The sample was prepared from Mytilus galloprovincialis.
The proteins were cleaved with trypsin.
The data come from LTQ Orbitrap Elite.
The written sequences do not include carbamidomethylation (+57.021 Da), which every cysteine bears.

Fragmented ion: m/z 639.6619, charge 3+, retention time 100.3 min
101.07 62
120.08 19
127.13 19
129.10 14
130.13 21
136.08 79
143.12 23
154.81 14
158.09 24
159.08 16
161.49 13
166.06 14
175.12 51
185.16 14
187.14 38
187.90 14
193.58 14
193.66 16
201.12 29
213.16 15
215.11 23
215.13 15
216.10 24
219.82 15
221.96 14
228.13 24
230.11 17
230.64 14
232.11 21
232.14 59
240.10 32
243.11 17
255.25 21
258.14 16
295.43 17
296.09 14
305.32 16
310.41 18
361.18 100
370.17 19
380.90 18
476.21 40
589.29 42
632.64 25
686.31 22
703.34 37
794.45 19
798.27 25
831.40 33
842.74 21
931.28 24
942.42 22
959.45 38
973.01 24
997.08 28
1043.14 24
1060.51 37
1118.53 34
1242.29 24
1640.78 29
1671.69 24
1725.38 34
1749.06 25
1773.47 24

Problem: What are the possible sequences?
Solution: ASQTLSGLVTQQNLDEGR
Reliability: firm

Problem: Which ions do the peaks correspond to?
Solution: {"immonium Q": 101.07, "y1-NH3": 158.09, "b2": 159.08, "y1": 175.12, "y2-NH3": 215.11, "y2": 232.14, "LSG internal": 258.14, "y3": 361.18, "b4-H2O": 370.17, "y4": 476.21, "y5": 589.29, "y6-NH3": 686.31, "y6": 703.34, "y7": 831.40, "y8-NH3": 942.42, "y8": 959.45, "y9": 1060.51}

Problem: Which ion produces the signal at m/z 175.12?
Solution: You are looking at y1 at m/z 175.12, which corresponds to the last residue (R), charge 1+.

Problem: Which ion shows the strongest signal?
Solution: That's y3 at m/z 361.18, in other words the last 3 residues (EGR), charge 1+.

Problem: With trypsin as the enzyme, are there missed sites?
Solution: The peptide contains none.